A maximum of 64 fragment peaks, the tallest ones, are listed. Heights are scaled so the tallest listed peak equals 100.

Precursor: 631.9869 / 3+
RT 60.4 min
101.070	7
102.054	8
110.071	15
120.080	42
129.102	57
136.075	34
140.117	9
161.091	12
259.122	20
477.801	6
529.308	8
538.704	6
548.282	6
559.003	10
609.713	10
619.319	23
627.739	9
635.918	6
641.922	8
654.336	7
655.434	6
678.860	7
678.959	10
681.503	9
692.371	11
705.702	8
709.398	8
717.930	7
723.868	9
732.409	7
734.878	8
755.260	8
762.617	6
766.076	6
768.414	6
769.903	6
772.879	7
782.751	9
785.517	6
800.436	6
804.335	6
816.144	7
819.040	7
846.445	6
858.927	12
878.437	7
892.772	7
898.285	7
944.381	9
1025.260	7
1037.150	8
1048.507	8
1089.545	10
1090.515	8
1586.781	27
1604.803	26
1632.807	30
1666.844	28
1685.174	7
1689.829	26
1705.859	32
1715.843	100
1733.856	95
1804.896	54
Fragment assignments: y2 +AA 161.091; y9 1048.507; b4 548.282; b5 +A 619.319; b6 +L 732.409; b7 +N 846.445; b9 +ED 1090.515; b12^2 +LRS 723.868; b13 +W 1632.807; b14 +T 1733.856; b15 +A 1804.896; y14-H2O 1604.803; b14-H2O 1715.843; b14-NH3^2 858.927; a14 1705.859; Imm-E 102.054; Imm-Y 136.075
Peptide: RDYIALNEDLRSWTAA - tentative / RDYLALNEDLRSWTAA - tentative

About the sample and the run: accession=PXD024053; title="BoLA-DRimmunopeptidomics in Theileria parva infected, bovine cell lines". Taxonomy: Bos taurus. Undigested sample; no protease applied.